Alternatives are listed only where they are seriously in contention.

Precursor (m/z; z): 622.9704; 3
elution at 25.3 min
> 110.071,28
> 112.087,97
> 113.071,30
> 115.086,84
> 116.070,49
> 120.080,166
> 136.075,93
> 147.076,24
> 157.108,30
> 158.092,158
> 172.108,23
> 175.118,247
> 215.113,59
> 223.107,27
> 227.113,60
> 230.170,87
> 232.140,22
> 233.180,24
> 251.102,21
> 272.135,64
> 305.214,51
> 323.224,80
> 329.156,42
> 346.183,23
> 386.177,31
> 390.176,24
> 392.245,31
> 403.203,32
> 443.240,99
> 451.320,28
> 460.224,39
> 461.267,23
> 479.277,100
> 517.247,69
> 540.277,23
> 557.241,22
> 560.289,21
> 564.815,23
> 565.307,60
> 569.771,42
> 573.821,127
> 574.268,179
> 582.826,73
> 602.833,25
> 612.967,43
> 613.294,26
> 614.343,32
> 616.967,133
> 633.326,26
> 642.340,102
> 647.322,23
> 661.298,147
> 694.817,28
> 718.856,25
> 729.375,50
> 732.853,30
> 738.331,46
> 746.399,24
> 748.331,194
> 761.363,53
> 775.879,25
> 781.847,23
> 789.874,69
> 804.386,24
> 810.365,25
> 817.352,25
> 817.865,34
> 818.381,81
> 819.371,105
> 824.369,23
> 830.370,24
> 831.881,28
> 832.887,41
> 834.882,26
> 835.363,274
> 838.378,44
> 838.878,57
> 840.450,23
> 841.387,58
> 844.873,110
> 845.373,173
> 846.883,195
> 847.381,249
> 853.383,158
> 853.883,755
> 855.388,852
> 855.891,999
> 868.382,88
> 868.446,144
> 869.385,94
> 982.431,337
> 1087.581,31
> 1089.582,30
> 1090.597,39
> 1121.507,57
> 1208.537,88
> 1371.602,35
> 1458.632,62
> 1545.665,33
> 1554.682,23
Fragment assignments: y1 at 175.118, y2 at 232.140, y4 at 346.183, y5 at 403.203, y6 at 460.224, y7 at 517.247, y8 at 574.268, y9 at 661.298, y10 at 748.331, y11 at 835.363, y12 at 982.431, y13++ at 569.771, y15++ at 694.817, y16++ at 738.331, b1 at 392.245, b2 at 479.277, b3 at 642.340, b4 at 729.375, b5++ at 443.240, b7++ at 560.289, b9++ at 647.322, b12++ at 732.853, b13++ at 761.363, b14++ at 789.874, b15++ at 818.381, y1-H2O at 157.108, y1-NH3 at 158.092, y2-NH3 at 215.113, y3-NH3 at 272.135, y4-NH3 at 329.156, y5-NH3 at 386.177, y8-NH3 at 557.241, y11-H2O at 817.352, y13-NH3 at 1121.507, y14-NH3 at 1208.537, y15-NH3 at 1371.602, y16-NH3 at 1458.632, b2-H2O at 461.267, b5-NH3 at 868.446, b16-NH3++ at 838.378, a3 at 614.343, precursor-H2O+++ at 616.967, internal SY-CO at 223.107, internal SY at 251.102, R-NH3 immonium at 112.087, F immonium at 120.080, Y immonium at 136.075, tag ion at 305.214, b16-NH3++ isotope at 838.878
Rank 1: (tmtpro)-SSYSRFSSSGGGGGGGR (very high, 99%)
Modifications: a TMTpro tag on the N-terminus | Chemical formula: C70[13C]7H120N24[15N]2O28 | Precursor mass error: -2.5 ppm | Matched intensity: 42% | Backbone bonds with an ion: 16 of 16 | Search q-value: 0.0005 | Taxon: Homo sapiens | Neutral mass: 1865.889 Da | Order not fixed by the main ion series: none

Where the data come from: Biological source: Homo sapiens. Digested with trypsin. The peptide ions were fragmented by HCD; the mass spectrometer was Orbitrap Exploris 480.